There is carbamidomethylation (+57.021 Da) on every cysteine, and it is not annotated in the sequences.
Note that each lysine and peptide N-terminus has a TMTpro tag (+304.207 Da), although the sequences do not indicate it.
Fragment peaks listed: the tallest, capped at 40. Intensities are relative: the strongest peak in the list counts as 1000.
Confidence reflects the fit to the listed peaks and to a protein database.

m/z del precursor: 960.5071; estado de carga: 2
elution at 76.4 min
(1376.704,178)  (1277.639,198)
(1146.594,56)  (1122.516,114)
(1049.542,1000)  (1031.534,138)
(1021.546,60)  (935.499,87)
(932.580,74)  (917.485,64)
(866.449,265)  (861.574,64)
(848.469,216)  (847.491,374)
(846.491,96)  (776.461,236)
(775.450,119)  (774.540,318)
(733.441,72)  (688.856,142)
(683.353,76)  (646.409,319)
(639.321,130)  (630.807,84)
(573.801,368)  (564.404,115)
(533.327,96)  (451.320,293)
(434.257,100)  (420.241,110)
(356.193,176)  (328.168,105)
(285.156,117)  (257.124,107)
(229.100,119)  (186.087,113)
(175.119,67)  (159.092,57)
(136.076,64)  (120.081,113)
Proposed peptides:
1. DLISDSNPMVVANAVA | 99%
Modifications: only the fixed ones; Formula: C76[13C]7H139N19[15N]2O28S; Mass error: +0.1 ppm; Intensity explained: 47%; Bonds covered: 10 of 15; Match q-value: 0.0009; From protein: AP-1 complex subunit beta-1 (Ap1b1, O35643); Position in protein: 167-182; Order not shown by the fragments: V11-A16
Assignments: b1 (420.241) | b2 (533.327) | b3 (646.409) | b4 (733.441) | b5 (848.469) | b6 (935.499) | b7 (1049.542) | b8 (1146.594) | b9 (1277.639) | b10 (1376.704) | y4-H2O (356.193) | b6-H2O (917.485) | b7-H2O (1031.534) | a7 (1021.546) | internal ANA (257.124) | internal VAN (285.156) | internal PMV (328.168)

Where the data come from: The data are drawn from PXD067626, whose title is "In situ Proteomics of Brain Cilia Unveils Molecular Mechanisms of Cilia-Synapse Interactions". Taxon: Mus musculus. Conditions of this sample: extract: streptavidin-enriched biotinylated proteins; fraction: fraction 5. Peptides were generated by digestion with trypsin. The fragments were produced by HCD.